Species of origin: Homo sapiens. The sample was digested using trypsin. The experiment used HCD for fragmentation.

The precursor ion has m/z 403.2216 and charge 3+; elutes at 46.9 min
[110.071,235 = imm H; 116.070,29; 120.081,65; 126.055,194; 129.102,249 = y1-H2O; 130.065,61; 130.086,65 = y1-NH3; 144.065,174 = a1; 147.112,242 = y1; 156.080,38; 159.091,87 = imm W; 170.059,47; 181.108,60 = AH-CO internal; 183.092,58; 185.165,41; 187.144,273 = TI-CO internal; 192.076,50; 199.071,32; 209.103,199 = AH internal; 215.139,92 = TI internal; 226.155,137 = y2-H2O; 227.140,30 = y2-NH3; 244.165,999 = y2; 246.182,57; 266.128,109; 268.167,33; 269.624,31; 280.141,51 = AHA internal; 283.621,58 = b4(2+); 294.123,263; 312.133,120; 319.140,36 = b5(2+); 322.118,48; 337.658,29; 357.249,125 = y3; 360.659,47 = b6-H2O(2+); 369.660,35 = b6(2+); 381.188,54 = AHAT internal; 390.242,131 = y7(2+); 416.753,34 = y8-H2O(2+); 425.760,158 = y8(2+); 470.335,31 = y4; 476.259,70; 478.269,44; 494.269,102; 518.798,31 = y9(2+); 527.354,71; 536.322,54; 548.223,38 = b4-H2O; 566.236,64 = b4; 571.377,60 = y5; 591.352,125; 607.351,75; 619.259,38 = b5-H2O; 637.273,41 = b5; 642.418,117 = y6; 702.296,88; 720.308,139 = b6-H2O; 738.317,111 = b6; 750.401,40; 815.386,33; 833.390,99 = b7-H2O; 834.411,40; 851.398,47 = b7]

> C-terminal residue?
K, lysine.

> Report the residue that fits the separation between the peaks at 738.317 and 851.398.
The interval measures 113.081 and matches leucine or isoleucine (L/I), residue mass 113.084.

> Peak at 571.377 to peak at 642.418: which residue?
For a gap of 71.041, the match is alanine (A), with residue mass 71.037.

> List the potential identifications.
(ac)-EWAHATIIPK
Estimated probability: 0.99

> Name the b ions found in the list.
b4, b5, b6 and b7.

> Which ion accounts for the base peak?
The ion y2 gives the peak at m/z 244.165; it corresponds to the last 2 residues (PK), charge 1+.

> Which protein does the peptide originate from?
Serine/threonine-protein phosphatase 2A 65 kDa regulatory subunit A alpha isoform (PPP2R1A, P30153), residues 476 to 485.